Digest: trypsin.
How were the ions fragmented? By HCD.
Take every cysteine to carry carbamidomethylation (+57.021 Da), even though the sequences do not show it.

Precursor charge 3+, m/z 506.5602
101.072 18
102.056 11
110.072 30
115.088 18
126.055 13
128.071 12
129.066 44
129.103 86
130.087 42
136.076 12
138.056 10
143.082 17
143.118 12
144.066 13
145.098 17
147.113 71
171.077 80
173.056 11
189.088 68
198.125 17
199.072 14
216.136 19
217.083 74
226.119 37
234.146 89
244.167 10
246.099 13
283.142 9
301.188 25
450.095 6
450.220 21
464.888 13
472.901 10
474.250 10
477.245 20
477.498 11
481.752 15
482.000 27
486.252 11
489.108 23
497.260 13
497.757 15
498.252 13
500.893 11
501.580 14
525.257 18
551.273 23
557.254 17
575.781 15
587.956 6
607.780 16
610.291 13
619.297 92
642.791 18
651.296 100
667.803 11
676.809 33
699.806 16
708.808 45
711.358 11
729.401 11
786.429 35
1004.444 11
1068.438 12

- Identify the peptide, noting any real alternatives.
  TDSTCRM[Oxidation]VTSESK, near certain

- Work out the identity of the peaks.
  * 102.056 = immonium E
* 129.103 = y1-H2O+
* 130.087 = y1-NH3+
* 147.113 = y1+
* 189.088 = a2+
* 199.072 = b2-H2O+
* 216.136 = y2-H2O+
* 217.083 = b2+
* 234.146 = y2+
* 450.220 = y4+
* 477.245 = y8++
* 525.257 = y9-CH4SO++
* 551.273 = y5+
* 557.254 = y9++
* 575.781 = y10-CH4SO++
* 607.780 = y10++
* 619.297 = y11-CH4SO++
* 651.296 = y11++
* 676.809 = y12-CH4SO++
* 699.806 = y12-H2O++
* 708.808 = y12++
* 1004.444 = b9-CH4SO+
* 1068.438 = b9+

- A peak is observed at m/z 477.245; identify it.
  The peak at m/z 477.245 belongs to y8++, i.e. the last 8 residues (RMVTSESK), charge 2+.

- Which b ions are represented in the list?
  b2 and b9.